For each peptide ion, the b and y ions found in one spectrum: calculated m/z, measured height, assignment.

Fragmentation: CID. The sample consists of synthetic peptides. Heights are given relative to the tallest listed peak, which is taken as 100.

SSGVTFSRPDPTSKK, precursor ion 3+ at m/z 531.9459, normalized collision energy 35
175.0713 4 b2
232.0928 4 b3
280.6738 3 y5^2+
331.1612 10 b4
386.7136 1 y7^2+
411.7089 3 b8^2+
432.2089 3 b5
464.7642 4 y8^2+
508.2802 17 y9^2+
517.7487 5 b10^2+
560.3402 10 y5
579.2773 1 b6
581.8144 24 y10^2+
632.3383 75 y11^2+
681.8724 13 y12^2+
710.3832 100 y13^2+
724.3624 1 b14^2+
753.8992 4 y14^2+
772.4199 5 y7

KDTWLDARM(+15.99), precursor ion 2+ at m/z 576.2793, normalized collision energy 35
166.0532 2 y1
244.1292 12 b2
322.1544 2 y2
345.1768 5 b3
393.1915 100 y3
404.1945 2 y6^2+
493.7563 17 b8^2+
508.2184 35 y4
512.2318 7 y8^2+
531.2562 8 b4
621.3025 32 y5
644.3402 8 b5
759.3672 88 b6
807.3818 18 y6
830.4043 2 b7
908.4294 33 y7
986.5054 5 b8
1023.4564 40 y8

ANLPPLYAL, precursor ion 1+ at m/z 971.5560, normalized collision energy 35
366.2024 3 y3
396.2242 15 b4
493.2769 7 b5
576.3392 100 y5
606.3610 20 b6
769.4243 63 b7
786.4760 1 y7
840.4614 92 b8

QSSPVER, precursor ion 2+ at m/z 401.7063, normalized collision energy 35
175.1190 34 y1
216.0979 14 b2
250.6450 100 y4^2+
294.1610 33 y5^2+
303.1299 5 b3
304.1616 64 y2
337.6770 3 y6^2+
499.2511 1 b5
500.2827 52 y4
587.3148 21 y5
628.2937 1 b6
674.3468 3 y6

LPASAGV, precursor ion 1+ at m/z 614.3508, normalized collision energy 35
211.1441 8 b2
246.1448 4 y3
282.1812 24 b3
333.1768 10 y4
369.2133 32 b4
404.2140 8 y5
440.2504 100 b5
497.2718 52 b6
501.2667 60 y6

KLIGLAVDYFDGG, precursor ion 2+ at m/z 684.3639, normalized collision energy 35
242.1863 3 b2
248.0877 5 y3
355.2704 17 b3
395.1561 14 y4
412.2918 4 b4
487.2895 2 b9^2+
525.3759 100 b5
558.2195 18 y5
560.8237 4 b10^2+
596.4130 37 b6
618.3372 41 b11^2+
646.8479 14 b12^2+
673.2464 36 y6
695.4814 90 b7
772.3148 24 y7
810.5084 29 b8
843.3519 66 y8
956.4360 5 y9
973.5717 48 b9
1013.4575 31 y10
1120.6401 45 b10
1126.5415 9 y11
1235.6670 10 b11

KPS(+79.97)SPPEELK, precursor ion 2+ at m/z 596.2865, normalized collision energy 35
226.1550 98 b2
260.1969 64 y2
308.1711 3 y5^2+
337.6491 5 b6^2+
356.6974 5 y6^2+
389.2395 21 y3
393.1534 4 b3
400.2134 5 y7^2+
402.1704 1 b7^2+
466.6917 10 b8^2+
480.1854 21 b4
483.7126 11 y8^2+
518.2820 18 y4
523.2337 10 b9^2+
532.2390 35 y9^2+
577.2382 24 b5
615.3348 11 y5
674.2909 1 b6
712.3876 78 y6
799.4196 82 y7
803.3335 18 b7
932.3761 54 b8
966.4180 100 y8
1045.4602 39 b9
1063.4707 7 y9

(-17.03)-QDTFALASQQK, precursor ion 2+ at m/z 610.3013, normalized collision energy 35
275.1714 2 y2
403.2299 6 y3
446.7480 7 y8^2+
475.1823 14 b4
490.2620 55 y4
497.2718 2 y9^2+
546.2195 52 b5
554.7853 2 y10^2+
561.2991 100 y5
659.3035 73 b6
674.3832 25 y6
730.3406 49 b7
745.4203 14 y7
817.3727 7 b8
945.4312 2 b9
1073.4899 3 b10

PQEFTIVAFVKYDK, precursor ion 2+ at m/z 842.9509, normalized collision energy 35
262.1397 6 y2
355.1612 35 b3
425.2031 23 y3
435.7396 3 y7^2+
485.2738 21 y8^2+
502.2296 32 b4
553.2980 34 y4
592.3397 3 y10^2+
603.2773 13 b5
630.8530 4 b11^2+
652.3665 30 y5
665.8739 4 y11^2+
712.3846 10 b12^2+
716.3614 25 b6
730.3952 27 y12^2+
769.8981 94 b13^2+
794.4245 49 y13^2+
799.4349 96 y6
815.4298 96 b7
870.4720 88 y7
886.4669 14 b8
969.5404 100 y8
1033.5353 18 b9
1082.6245 53 y9
1132.6038 23 b10
1183.6721 60 y10
1260.6987 6 b11
1330.7406 40 y11
1423.7620 10 b12
1459.7832 58 y12
1538.7889 14 b13
1587.8417 1 y13

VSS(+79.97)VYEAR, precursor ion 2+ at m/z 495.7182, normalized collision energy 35
175.1190 2 y1
187.1077 10 b2
246.1561 15 y2
269.6346 4 y4^2+
354.1061 100 b3
375.1987 17 y3
402.6680 3 y6^2+
446.1840 27 y7^2+
538.2620 63 y4
637.3304 10 y5
745.2804 1 b6
804.3287 22 y6
891.3608 9 y7

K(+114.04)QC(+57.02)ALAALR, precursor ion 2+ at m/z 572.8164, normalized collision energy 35
175.1190 8 y1
272.1843 2 y5^2+
288.2030 14 y2
301.6394 2 b4^2+
358.1814 3 b5^2+
359.2401 24 y3
371.2037 22 b2
387.7182 7 y7^2+
393.7000 2 b6^2+
429.2185 3 b7^2+
430.2773 41 y4
451.7475 3 y8^2+
485.7606 5 b8^2+
531.2344 12 b3
543.3613 35 y5
602.2715 5 b4
614.3984 21 y6
715.3556 20 b5
774.4291 100 y7
786.3927 13 b6
857.4298 12 b7
902.4877 12 y8
970.5139 16 b8